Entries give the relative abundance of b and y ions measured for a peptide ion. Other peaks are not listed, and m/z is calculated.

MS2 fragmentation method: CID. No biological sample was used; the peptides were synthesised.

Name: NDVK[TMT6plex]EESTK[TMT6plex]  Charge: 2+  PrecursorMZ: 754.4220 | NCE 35
[230.077, 2][b2] [376.276, 5][y1] [477.323, 2][y2] [516.264, 2][b7^2] [564.355, 9][y3] [590.353, 8][y6^2] [639.887, 100][y7^2] [686.403, 4][b4] [693.398, 8][y4] [697.401, 8][y8^2]
[815.446, 5][b5] [822.441, 4][y5] [944.489, 7][b6] [1179.698, 1][y6] [1278.767, 2][y7]

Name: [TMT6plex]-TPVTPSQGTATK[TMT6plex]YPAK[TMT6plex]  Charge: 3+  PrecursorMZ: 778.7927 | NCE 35
[331.218, 18][b1] [376.276, 7][y1] [447.313, 2][y2] [527.339, 6][b3] [532.847, 4][y5^2] [544.366, 24][y3] [583.371, 8][y6^2] [618.889, 5][y7^2] [628.387, 15][b4] [669.413, 7][y8^2]
[697.924, 8][y9^2] [707.429, 16][y4] [725.440, 2][b5] [761.953, 7][y10^2] [805.469, 6][y11^2] [812.472, 2][b6] [814.475, 19][b12^2] [853.996, 58][y12^2] [896.006, 29][b13^2] [904.520, 19][y13^2]
[940.530, 2][b7] [944.533, 2][b14^2] [954.054, 3][y14^2] [980.051, 6][b15^2] [997.552, 2][b8] [1002.580, 100][y15^2] [1064.687, 3][y5] [1098.599, 2][b9] [1165.734, 4][y6] [1169.636, 2][b10]
[1236.772, 2][y7] [1270.684, 2][b11] [1394.841, 2][y9] [1706.984, 2][y12]

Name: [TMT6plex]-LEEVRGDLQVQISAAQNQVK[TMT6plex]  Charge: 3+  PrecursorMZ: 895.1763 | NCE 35
[343.254, 3][b1] [359.226, 2][y4^2] [376.276, 44][y1] [423.256, 1][y5^2] [428.758, 4][b5^2] [457.269, 1][b6^2] [472.297, 10][b2] [475.344, 26][y2] [514.782, 61][b7^2] [571.324, 5][b8^2]
[594.351, 2][y9^2] [601.339, 24][b3] [603.403, 18][y3] [635.354, 26][b9^2] [658.380, 1][y10^2] [684.888, 24][b10^2] [700.408, 14][b4] [717.446, 47][y4] [748.917, 79][b11^2] [805.459, 100][b12^2]
[828.486, 19][y13^2] [845.504, 35][y5] [848.975, 45][b13^2] [856.509, 5][b5] [884.494, 28][b14^2] [916.541, 42][y6] [920.012, 39][b15^2] [984.042, 30][b16^2] [987.578, 21][y7] [992.560, 6][y16^2]
[1028.557, 11][b7] [1041.063, 39][b17^2] [1042.095, 53][y17^2] [1074.610, 67][y8] [1105.092, 55][b18^2] [1106.616, 16][y18^2] [1141.641, 5][b8] [1154.627, 59][b19^2] [1171.137, 10][y19^2] [1187.695, 21][y9]
[1269.700, 9][b9] [1315.753, 13][y10] [1368.768, 13][b10] [1414.822, 4][y11] [1496.827, 7][b11] [1542.880, 2][y12] [1609.911, 10][b12] [1655.964, 19][y13] [1696.943, 3][b13] [1767.980, 4][b14]
[1828.013, 2][y15] [1839.017, 4][b15]

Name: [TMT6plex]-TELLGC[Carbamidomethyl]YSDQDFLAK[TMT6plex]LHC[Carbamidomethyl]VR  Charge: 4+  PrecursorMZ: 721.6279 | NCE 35
[274.187, 1][y2] [286.142, 2][y4^2] [331.218, 2][b1] [342.684, 3][y5^2] [347.878, 2][y6^3] [371.557, 2][y7^3] [409.252, 11][y8^3] [434.218, 13][y3] [458.274, 18][y9^3] [460.260, 11][b2]
[496.617, 2][y10^3] [521.313, 13][y6^2] [539.303, 11][y11^3] [556.832, 15][y7^2] [571.277, 15][y4] [573.345, 32][b3] [606.656, 17][y13^3] [613.374, 18][y8^2] [661.010, 20][y14^3] [684.361, 23][y5]
[686.429, 63][b4] [714.354, 6][y15^3] [733.361, 4][y16^3] [743.450, 30][b5] [744.421, 42][y10^2] [808.451, 22][y11^2] [808.750, 39][y18^3] [817.431, 9][b17^3] [865.964, 44][y12^2] [870.775, 4][b18^3]
[903.481, 30][b6] [909.480, 100][y13^2] [991.012, 43][y14^2] [1041.619, 2][y6] [1066.544, 12][b7] [1071.027, 6][y15^2] [1099.538, 13][y16^2] [1100.572, 11][b15^2] [1153.576, 3][b8] [1156.080, 2][y17^2]
[1157.114, 2][b16^2] [1212.622, 2][y18^2] [1268.603, 7][b9] [1511.689, 3][b11]

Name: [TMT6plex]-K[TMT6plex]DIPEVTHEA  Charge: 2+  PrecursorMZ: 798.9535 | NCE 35
[356.156, 7][y3] [457.204, 6][y4] [521.321, 10][b5^2] [556.273, 5][y5] [570.855, 12][b6^2] [587.428, 6][b1] [621.379, 19][b7^2] [685.315, 2][y6] [689.908, 47][b8^2] [702.455, 50][b2]
[754.430, 100][b9^2] [782.368, 18][y7] [815.539, 19][b3] [895.452, 21][y8] [912.592, 1][b4] [1010.479, 2][y9] [1041.635, 14][b5] [1140.703, 19][b6] [1241.751, 16][b7]

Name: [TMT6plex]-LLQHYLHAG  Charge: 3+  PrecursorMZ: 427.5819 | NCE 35
[147.076, 9][y2] [284.135, 5][y3] [343.254, 20][b1] [349.174, 19][y6^2] [361.232, 27][b4^2] [397.219, 20][y4] [413.204, 17][y7^2] [442.763, 24][b5^2] [456.338, 15][b2] [469.746, 4][y8^2]
[499.305, 27][b6^2] [560.283, 23][y5] [567.835, 100][b7^2] [584.397, 41][b3] [697.342, 15][y6] [721.456, 5][b4] [997.603, 6][b6]

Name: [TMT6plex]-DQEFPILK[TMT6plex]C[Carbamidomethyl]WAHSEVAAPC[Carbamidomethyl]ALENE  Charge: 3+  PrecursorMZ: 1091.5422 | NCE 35
[345.197, 2][b1] [602.298, 3][b3] [715.426, 1][b8^2] [735.298, 1][y6] [749.367, 3][b4] [795.442, 1][b9^2] [832.351, 22][y7] [846.419, 2][b5] [888.481, 3][b10^2] [903.388, 6][y8]
[924.000, 14][b11^2] [959.504, 3][b6] [974.425, 2][y9] [992.529, 11][b12^2] [1036.045, 3][b13^2] [1072.588, 2][b7] [1073.493, 3][y10] [1100.567, 5][b14^2] [1101.020, 7][y17^2] [1150.101, 25][b15^2]
[1185.620, 53][b16^2] [1221.138, 100][b17^2] [1262.630, 2][y20^2] [1269.664, 1][b18^2] [1349.680, 2][b19^2] [1385.198, 4][b20^2] [1426.627, 1][y13] [1429.846, 1][b8] [1441.740, 2][b21^2] [1464.715, 1][y23^2]

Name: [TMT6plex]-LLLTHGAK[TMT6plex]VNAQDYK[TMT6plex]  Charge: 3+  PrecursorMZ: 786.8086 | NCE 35
[343.254, 11][b1] [376.276, 16][y1] [456.338, 18][b2] [533.790, 2][y7^2] [539.339, 69][y2] [569.422, 20][b3] [646.926, 39][b8^2] [654.366, 7][y3] [670.470, 21][b4] [696.461, 33][b9^2]
[712.419, 15][y8^2] [747.938, 15][y9^2] [753.482, 52][b10^2] [776.448, 11][y10^2] [789.001, 2][b11^2] [807.529, 11][b5] [844.978, 16][y11^2] [853.030, 11][b12^2] [853.462, 15][y5] [864.550, 5][b6]
[895.502, 43][y12^2] [910.543, 100][b13^2] [935.588, 7][b7] [952.044, 11][y13^2] [967.505, 13][y6] [992.075, 8][b14^2] [1008.586, 33][y14^2] [1066.573, 13][y7] [1292.845, 2][b8]

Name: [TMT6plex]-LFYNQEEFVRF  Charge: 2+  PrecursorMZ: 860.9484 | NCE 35
[322.187, 6][y2] [343.254, 54][b1] [421.256, 14][y3] [490.323, 55][b2] [534.759, 1][y8^2] [568.324, 51][y4] [616.291, 3][y9^2] [653.386, 37][b3] [689.825, 1][y10^2] [697.367, 52][y5]
[767.429, 37][b4] [778.409, 100][b10^2] [826.409, 14][y6] [895.488, 32][b5] [954.468, 13][y7] [1024.530, 64][b6] [1068.511, 36][y8] [1153.573, 80][b7] [1231.574, 59][y9] [1300.641, 29][b8]
[1378.643, 75][y10] [1399.710, 20][b9]

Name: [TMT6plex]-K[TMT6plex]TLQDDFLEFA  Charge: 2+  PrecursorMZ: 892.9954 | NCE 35
[522.826, 10][b5^2] [580.340, 38][b6^2] [587.428, 2][b1] [653.874, 23][b7^2] [688.476, 1][b2] [710.416, 31][b8^2] [774.937, 100][b9^2] [801.560, 2][b3] [848.472, 44][b10^2] [929.618, 2][b4]
[1044.645, 2][b5] [1159.672, 3][b6] [1306.741, 2][b7] [1419.825, 2][b8]

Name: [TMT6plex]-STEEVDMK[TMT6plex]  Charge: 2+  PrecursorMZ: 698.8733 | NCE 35
[317.202, 4][b1] [376.276, 14][y1] [418.250, 4][b2] [425.731, 1][y5^2] [507.316, 99][y2] [547.292, 14][b3] [622.343, 19][y3] [676.335, 54][b4] [721.412, 13][y4] [775.404, 8][b5]
[850.454, 10][y5] [890.430, 100][b6] [979.497, 6][y6] [1021.471, 7][b7] [1080.544, 10][y7]

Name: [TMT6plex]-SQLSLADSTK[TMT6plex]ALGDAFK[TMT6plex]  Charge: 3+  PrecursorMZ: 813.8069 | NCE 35
[317.202, 6][b1] [376.276, 20][y1] [445.261, 17][b2] [523.344, 12][y2] [558.345, 15][b3] [594.381, 100][y3] [645.377, 14][b4] [654.408, 14][y8^2] [704.932, 6][y9^2] [709.408, 12][y4]
[745.435, 28][b10^2] [748.448, 95][y10^2] [758.461, 15][b5] [766.430, 41][y5] [780.953, 33][b11^2] [805.961, 22][y11^2] [837.496, 47][b12^2] [841.480, 16][y12^2] [879.514, 20][y6] [898.022, 12][y13^2]
[923.520, 94][b14^2] [941.538, 17][y14^2] [944.525, 83][b7] [950.551, 22][y7] [959.038, 9][b15^2] [998.080, 9][y15^2] [1031.557, 3][b8] [1032.573, 10][b16^2] [1062.109, 11][y16^2] [1132.605, 10][b9]
[1307.809, 1][y8] [1495.888, 2][y10] [1610.915, 1][y11] [1846.032, 1][b14]

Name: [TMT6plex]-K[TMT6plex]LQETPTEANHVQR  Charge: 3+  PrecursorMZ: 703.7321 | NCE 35
[294.218, 9][b1^2] [303.178, 7][y2] [327.178, 1][y5^2] [350.760, 13][b2^2] [362.696, 1][y6^2] [402.246, 26][y3] [414.789, 51][b3^2] [427.217, 2][y7^2] [477.741, 4][y8^2] [479.310, 94][b4^2]
[526.268, 40][y9^2] [529.834, 100][b5^2] [539.305, 19][y4] [576.791, 9][y10^2] [578.361, 8][b6^2] [587.428, 24][b1] [628.884, 21][b7^2] [641.313, 15][y11^2] [653.348, 42][y5] [693.406, 20][b8^2]
[724.385, 34][y6] [728.924, 29][b9^2] [761.884, 3][y13^2] [785.946, 47][b10^2] [828.571, 8][b3] [853.427, 19][y7] [854.475, 41][b11^2] [904.009, 12][b12^2] [954.475, 13][y8] [957.613, 15][b4]
[968.039, 52][b13^2] [1051.528, 89][y9] [1058.661, 22][b5] [1152.576, 23][y10] [1281.618, 7][y11] [1385.804, 2][b8] [1409.677, 3][y12] [1456.841, 2][b9] [1522.761, 3][y13]

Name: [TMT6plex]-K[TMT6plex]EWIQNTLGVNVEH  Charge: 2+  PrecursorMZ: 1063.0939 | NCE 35
[384.188, 2][y3] [498.231, 7][y4] [587.428, 4][b1] [597.299, 2][y5] [654.321, 8][y6] [679.895, 8][b7^2] [716.471, 11][b2] [736.437, 13][b8^2] [764.948, 32][b9^2] [767.405, 4][y7]
[814.482, 30][b10^2] [868.452, 4][y8] [871.504, 54][b11^2] [902.550, 9][b3] [921.038, 53][b12^2] [982.495, 4][y9] [985.559, 100][b13^2] [1015.634, 16][b4] [1110.554, 1][y10] [1143.693, 11][b5]
[1223.638, 3][y11] [1257.736, 9][b6] [1358.783, 9][b7] [1409.717, 4][y12] [1471.867, 14][b8] [1528.889, 7][b9] [1538.760, 2][y13] [1627.957, 19][b10] [1742.000, 5][b11] [1841.068, 5][b12]
[1970.111, 6][b13]